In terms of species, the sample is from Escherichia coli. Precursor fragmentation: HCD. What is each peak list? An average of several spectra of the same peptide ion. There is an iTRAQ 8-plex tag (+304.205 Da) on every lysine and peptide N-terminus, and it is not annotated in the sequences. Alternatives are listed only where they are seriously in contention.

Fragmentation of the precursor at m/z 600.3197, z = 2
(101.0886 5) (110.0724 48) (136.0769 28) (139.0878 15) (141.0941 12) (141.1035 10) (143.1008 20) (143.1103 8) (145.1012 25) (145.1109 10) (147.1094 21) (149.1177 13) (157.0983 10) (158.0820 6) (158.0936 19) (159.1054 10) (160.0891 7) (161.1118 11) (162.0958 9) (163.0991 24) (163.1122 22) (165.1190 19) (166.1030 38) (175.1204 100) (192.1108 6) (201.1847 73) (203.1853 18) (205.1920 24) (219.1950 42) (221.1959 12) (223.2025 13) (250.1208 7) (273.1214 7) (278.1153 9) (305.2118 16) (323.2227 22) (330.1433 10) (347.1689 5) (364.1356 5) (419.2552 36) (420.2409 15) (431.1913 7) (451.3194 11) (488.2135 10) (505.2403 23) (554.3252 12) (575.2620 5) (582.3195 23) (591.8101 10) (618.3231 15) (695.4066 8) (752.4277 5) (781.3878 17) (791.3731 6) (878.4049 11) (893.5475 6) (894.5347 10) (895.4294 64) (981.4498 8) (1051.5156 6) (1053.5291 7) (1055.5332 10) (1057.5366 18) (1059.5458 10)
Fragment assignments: 175.1204 [y1], 347.1689 [y3], 505.2403 [y5], 618.3231 [y6], 781.3878 [y7], 419.2552 [b1], 582.3195 [b2], 695.4066 [b3], 752.4277 [b4], 158.0936 [y1-NH3], 273.1214 [y2-NH3], 330.1433 [y3-NH3], 431.1913 [y4-NH3], 488.2135 [y5-NH3], 554.3252 [a2], 591.8101 [prec-NH3^2+], 136.0769 [immonium Y], 305.2118 [intact tag]
Top candidate: NYIGTGDR
ID confidence: 0.99
Formula: C44[13C]7H82N15[15N]O17
Calculated monoisotopic mass: 1198.6249 Da
Bonds covered: 6 of 7
Stretches of unproven order: G6-D7